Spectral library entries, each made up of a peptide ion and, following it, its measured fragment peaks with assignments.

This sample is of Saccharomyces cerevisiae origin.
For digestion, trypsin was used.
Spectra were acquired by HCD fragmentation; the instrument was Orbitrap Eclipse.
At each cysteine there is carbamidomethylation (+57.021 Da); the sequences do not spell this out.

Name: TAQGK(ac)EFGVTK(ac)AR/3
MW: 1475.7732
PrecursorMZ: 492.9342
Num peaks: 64
126.092 18 immonium K(ac)-NH3
127.087 2
129.103 6
145.098 16 a2
173.093 8 b2
175.120 8 y1
200.104 2 internal AQ
200.140 7 internal GK(ac)-CO
203.115 3
205.098 2 internal FG
228.135 10 internal GK(ac)
231.114 3
246.157 12 y2
258.161 2
259.159 7 y4(2+)
264.644 2 b5(2+)
272.161 5 internal TK(ac)
300.157 3 internal K(ac)E
301.152 4 b3
308.694 2 y5(2+)
328.199 3 y6-H2O(2+)
339.167 11 internal GK(ac)E-H2O
343.199 2 internal TK(ac)A
356.194 5 internal QGK(ac)
357.178 6 internal GK(ac)E
358.175 3 b4
375.200 7
399.237 3 y3-NH3
416.263 20 y3
422.205 2 b8-H2O(2+)
427.232 2 internal AQGK(ac)
467.227 3
468.211 5
473.285 3
485.237 4 internal QGK(ac)E
500.285 3 y4-NH3
504.245 2 internal GK(ac)EF
510.269 4 b5-H2O
511.255 2 b5-NH3
517.311 100 y4
528.280 7 b5
569.271 2
573.233 2
616.379 23 y5
622.286 2
637.294 4
639.312 6 b6-H2O
640.307 2
642.359 2
643.362 4
643.848 5 y11-H2O(2+)
655.390 4 y6-H2O
656.382 2
657.322 13 b6
673.401 65 y6
684.265 2
701.292 6
755.443 3
756.446 11
820.470 18 y7
843.401 5 b8-H2O
861.412 4 b8
931.501 4 y8-H2O
949.512 8 y8
Est. probability: 90%